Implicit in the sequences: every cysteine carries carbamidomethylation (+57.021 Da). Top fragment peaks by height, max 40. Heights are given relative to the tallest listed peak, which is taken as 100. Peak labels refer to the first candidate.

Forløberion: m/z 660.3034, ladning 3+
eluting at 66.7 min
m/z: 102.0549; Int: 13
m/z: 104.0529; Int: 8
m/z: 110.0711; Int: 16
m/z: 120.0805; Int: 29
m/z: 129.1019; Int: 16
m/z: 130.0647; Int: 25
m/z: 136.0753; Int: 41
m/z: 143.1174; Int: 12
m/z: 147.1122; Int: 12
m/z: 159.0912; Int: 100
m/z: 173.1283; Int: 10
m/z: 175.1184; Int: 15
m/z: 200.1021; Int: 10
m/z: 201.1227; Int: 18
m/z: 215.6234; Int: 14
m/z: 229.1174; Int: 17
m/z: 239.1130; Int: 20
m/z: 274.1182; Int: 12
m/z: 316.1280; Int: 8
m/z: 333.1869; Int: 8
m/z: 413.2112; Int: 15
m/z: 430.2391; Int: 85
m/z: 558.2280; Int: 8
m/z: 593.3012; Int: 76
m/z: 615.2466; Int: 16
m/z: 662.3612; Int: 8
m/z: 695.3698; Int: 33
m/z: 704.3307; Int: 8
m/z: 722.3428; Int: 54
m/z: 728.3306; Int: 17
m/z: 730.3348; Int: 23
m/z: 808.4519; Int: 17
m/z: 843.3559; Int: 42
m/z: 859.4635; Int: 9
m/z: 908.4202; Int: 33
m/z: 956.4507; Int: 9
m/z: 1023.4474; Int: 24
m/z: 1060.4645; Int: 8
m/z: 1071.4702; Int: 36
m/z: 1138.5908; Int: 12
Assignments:
102.0549	imm(E)
110.0711	imm(H)
120.0805	imm(F)
136.0753	imm(Y)
159.0912	imm(W)
175.1184	y1
201.1227	int(LD-CO)
215.6234	y4++
229.1174	int(LD)
239.1130	b2
316.1280	int(WE)
333.1869	y3
413.2112	y4-NH3
430.2391	y4
558.2280	b5
593.3012	y5
615.2466	b6
704.3307	y6-H2O
722.3428	y6
728.3306	b7
843.3559	b8
908.4202	y7
956.4507	b9
1023.4474	y8
1071.4702	b10
Ranking:
1. THGFDGLDLDWEYPGTR	secure
PTMs: none | Calculated monoisotopic mass: 1977.8857 Da | Precursor mass error: +1.3 ppm | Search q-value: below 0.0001 | Neutral mass: 1977.888 Da

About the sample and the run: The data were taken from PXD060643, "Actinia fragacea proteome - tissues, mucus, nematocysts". Taxonomy: Actinia fragacea. Protease used: trypsin. Spectra were acquired on Q Exactive HF.